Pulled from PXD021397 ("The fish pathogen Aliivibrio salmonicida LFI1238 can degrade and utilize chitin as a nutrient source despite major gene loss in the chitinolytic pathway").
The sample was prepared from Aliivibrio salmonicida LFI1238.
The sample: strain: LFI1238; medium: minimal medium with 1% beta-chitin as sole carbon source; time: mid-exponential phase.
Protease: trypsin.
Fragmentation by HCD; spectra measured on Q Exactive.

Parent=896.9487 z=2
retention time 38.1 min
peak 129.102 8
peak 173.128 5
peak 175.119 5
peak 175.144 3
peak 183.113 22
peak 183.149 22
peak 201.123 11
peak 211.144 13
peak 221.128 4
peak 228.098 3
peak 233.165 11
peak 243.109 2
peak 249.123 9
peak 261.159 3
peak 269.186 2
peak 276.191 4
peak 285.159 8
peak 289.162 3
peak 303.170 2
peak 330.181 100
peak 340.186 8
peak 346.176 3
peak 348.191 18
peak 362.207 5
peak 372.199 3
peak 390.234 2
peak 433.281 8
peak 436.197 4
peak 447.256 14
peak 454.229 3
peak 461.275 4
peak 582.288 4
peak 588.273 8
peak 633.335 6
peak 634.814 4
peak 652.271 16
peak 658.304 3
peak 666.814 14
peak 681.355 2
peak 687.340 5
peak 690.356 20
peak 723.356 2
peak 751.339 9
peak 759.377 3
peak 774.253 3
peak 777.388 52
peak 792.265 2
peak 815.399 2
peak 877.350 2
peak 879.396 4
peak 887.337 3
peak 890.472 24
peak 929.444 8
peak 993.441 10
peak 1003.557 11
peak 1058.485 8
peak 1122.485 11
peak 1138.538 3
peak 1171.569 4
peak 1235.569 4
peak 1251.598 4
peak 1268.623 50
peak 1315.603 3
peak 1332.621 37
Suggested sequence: VTFLPIENQVSEM[Oxidation]NR (confident)
Mods: oxidation on M13; Chemical formula: C77H125N21O26S; Matched intensity: 72%; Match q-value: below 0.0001; Source protein: Oligopeptide transport system permease protein B (oppA, B6EH49); Taxon: Aliivibrio salmonicida; Neutral mass: 1791.883 Da; Residues the ladder does not order: V1-T2, S11-E12
Fragment matches: 330.18 is b3-H2O; 1268.62 is y11-CH4SO; 1332.62 is y11; 183.15 is int. LP-CO; 183.11 is b2-H2O; 348.19 is b3; 652.27 is y5; 666.81 is y11^2+; 211.14 is int. LP; 233.17 is int. FL-CO; 201.12 is b2; 1122.49 is y9; 993.44 is y8; 751.34 is y6; 249.12 is int. TF; 929.44 is y8-CH4SO; 1058.49 is y9-CH4SO; 340.19 is int. PIE; 433.28 is a4; 588.27 is y5-CH4SO; 687.34 is y6-CH4SO; 173.13 is a2; 362.21 is int. TFL; 175.12 is y1; 582.29 is int. PIENQ; 221.13 is int. TF-CO; 1235.57 is y10; 879.40 is y7; 634.81 is y11-CH4SO^2+; 461.28 is b4; 436.20 is y3; 1171.57 is y10-CH4SO; 454.23 is int. PIEN; 372.20 is y3-CH4SO; 261.16 is int. FL; 289.16 is y2; 1315.60 is y11-NH3; 658.30 is y11-NH3^2+; 681.36 is int. PIENQV; 815.40 is y7-CH4SO; 723.36 is y12^2+; 243.11 is int. NQ